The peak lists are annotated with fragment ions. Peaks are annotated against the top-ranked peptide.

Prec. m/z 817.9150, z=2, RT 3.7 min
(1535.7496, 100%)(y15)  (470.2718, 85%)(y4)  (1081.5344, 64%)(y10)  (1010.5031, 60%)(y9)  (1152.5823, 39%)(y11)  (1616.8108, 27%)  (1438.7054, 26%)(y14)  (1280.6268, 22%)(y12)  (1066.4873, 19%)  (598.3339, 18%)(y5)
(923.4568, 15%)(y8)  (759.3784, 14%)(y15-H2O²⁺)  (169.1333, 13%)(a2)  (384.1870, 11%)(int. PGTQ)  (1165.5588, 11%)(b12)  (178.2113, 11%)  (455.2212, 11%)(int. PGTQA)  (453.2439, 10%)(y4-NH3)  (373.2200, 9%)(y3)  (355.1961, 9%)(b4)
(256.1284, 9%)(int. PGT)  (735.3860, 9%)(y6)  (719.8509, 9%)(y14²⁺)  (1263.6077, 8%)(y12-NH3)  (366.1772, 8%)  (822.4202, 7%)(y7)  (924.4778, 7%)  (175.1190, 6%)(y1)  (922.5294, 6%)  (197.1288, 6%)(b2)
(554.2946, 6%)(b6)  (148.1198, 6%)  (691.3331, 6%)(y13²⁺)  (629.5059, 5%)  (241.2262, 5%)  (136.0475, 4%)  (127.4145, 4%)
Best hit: VPGTQAASTSHQPPTR 99%
Modifications: none | Mass error: -1.1 ppm | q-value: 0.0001 | Order not fixed by the main ion series: P14-T15

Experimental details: Protease for the digest: trypsin. Recorded on Orbitrap Fusion Lumos.